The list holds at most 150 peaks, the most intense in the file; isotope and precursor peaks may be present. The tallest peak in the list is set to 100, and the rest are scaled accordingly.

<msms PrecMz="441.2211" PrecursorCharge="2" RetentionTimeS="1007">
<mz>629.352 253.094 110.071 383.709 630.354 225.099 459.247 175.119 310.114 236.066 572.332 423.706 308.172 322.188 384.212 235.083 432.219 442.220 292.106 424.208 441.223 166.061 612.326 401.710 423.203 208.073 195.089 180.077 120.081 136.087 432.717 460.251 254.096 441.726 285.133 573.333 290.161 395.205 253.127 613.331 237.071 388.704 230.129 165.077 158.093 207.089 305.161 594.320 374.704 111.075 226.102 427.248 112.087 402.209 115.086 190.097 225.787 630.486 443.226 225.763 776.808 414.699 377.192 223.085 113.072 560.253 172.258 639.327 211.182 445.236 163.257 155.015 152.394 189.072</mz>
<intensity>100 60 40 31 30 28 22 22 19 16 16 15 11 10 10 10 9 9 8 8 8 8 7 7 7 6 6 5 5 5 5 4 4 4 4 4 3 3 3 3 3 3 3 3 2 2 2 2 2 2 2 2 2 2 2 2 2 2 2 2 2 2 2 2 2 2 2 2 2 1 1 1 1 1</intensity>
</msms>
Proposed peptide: N[Deamidated]HGIHFR 99%
Modified residues: deamidation on N1
Chemical formula: C39H56N14O10
Explained intensity: 81%
Bonds covered: 6 of 6
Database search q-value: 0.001
Measured neutral mass: 880.428 Da
Residues whose order the peaks leave open: none
Peak assignments: 175.119 [y_1] | 322.188 [y_2] | 459.247 [y_3] | 572.332 [y_4] | 629.352 [y_5] | 383.709 [y_6 2+] | 253.094 [b_2] | 310.114 [b_3] | 423.203 [b_4] | 560.253 [b_5] | 158.093 [y_1-NH3] | 305.161 [y_2-NH3] | 612.326 [y_5-NH3] | 235.083 [b_2-H2O] | 236.066 [b_2-NH3] | 292.106 [b_3-H2O] | 225.099 [a_2] | 395.205 [a_4] | 432.219 [precursor-H2O 2+] | 441.223 [precursor 2+] | 195.089 [HG internal] | 285.133 [HF internal] | 308.172 [HGI internal] | 110.071 [H immonium] | 112.087 [R-NH3 immonium] | 120.081 [F immonium] | 111.075 [H immonium iso1] | 226.102 [a_2 iso1] | 237.071 [b_2-NH3 iso1] | 254.096 [b_2 iso1] | 384.212 [y_6 2+ iso1] | 432.717 [precursor-H2O 2+ iso1] | 441.726 [precursor 2+ iso1] | 460.251 [y_3 iso1] | 573.333 [y_4 iso1] | 613.331 [y_5-NH3 iso1] | 630.354 [y_5 iso1]

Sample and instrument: Digestion protease: trypsin. Acquired with HCD fragmentation.